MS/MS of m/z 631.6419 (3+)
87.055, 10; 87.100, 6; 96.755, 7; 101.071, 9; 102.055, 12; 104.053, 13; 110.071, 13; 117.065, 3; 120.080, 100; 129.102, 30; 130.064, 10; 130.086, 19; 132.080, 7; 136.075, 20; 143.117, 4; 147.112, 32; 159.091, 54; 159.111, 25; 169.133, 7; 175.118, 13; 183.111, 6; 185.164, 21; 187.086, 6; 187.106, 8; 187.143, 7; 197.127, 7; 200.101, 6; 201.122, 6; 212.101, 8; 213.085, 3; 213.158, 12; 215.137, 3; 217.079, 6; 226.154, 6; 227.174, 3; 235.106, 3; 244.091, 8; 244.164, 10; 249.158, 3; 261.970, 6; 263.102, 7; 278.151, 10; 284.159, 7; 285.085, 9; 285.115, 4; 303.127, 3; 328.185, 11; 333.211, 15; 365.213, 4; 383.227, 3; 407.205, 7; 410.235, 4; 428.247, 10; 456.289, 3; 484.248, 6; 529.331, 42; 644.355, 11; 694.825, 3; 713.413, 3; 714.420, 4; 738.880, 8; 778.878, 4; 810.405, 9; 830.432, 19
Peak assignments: 147.112 (y_1 +K); 333.211 (y_3 +SV); 529.331 (y_5 +PV); 644.355 (y_6 +D); 830.432 (y_7 +W); 213.158 (b_2 +IV); 328.185 (b_3 +D); 129.102 (y_1-H2O); 130.086 (y_1-NH3); 407.205 (y_7-NH3^2); 185.164 (a_2); 159.111 (internal VS-CO); 169.133 (internal PV-CO); 187.106 (internal VS); 197.127 (internal PV); 213.085 (internal DP); 235.106 (internal FD-CO); 244.091 (internal NE); 263.102 (internal FD); 284.159 (internal PVS); 383.227 (internal PVSV); 87.055 (Imm-N); 102.055 (Imm-E); 104.053 (Imm-M); 120.080 (Imm-F); 159.091 (Imm-W)
Interpretation: IVDMNEFDVWDPVSVK, high, 90%
Mods: none | Monoisotopic mass: 1891.9026 Da | Explained intensity: 66% | Residues the ladder does not order: I1-V2, M4-V9, P12-V13, S14-V15

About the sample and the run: The material is from Trichoplax sp. H2. Digestion protease: trypsin. Instrument: Q Exactive, HCD.